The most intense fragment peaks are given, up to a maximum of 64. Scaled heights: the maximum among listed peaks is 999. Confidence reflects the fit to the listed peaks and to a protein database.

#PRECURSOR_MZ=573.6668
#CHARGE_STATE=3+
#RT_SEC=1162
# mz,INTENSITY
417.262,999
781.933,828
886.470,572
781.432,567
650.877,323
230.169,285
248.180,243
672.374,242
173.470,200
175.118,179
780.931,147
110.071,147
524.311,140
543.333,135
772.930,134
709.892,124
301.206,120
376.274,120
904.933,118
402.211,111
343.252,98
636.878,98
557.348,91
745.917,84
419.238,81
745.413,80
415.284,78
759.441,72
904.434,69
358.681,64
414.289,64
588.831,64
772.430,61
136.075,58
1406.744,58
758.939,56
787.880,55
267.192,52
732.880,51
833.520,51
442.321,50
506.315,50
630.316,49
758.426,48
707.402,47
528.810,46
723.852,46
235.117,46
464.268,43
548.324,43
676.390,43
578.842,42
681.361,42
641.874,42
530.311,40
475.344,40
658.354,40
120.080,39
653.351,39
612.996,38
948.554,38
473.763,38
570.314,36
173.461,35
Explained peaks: imm. F at 120.080; y1 at 175.118; intact tag at 230.169; b1 at 301.206; y3-NH3 at 402.211; b2 at 414.289; int(GK(tmt)) at 415.284; y5++ at 417.262; y3 at 419.238; y7++ at 524.311; int(DGK(tmt)) at 530.311; b3 at 543.333; y8++ at 588.831; b8-H2O++ at 641.874; b8++ at 650.877; y9++ at 653.351; b4 at 672.374; y10++ at 709.892; b10++ at 772.930; y5 at 833.520; b6 at 886.470
Top candidate: (tmt)-ALEEVDGK(tmt)PFR
Match probability: 99%
Elemental formula: C72[13C]8H129N17[15N]2O22 | Theoretical neutral mass: 1717.9769 Da | Explained intensity: 47% | Backbone bonds with an ion: 7 of 10 | From protein: coproporphyrinogen oxidase (CTHT_0005000, G0RY10) | Residues: 42-52 | Organism: Chaetomium thermophilum | Residues whose order the peaks leave open: V5-D6, G7-K8, P9-F10

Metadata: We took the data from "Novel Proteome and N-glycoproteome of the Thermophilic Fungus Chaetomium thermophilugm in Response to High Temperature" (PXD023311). The specimen is from Thermochaetoides thermophila. The sample: strain: CGMCC 3.17990; material: mycelium; medium: CCM medium; time: 3 days growth; temperature: 30, 50 and 55 °C mixed in one TMT set; fraction: 17. Cleavage enzyme: trypsin. Acquisition details: instrument Q Exactive Plus, fragmentation HCD.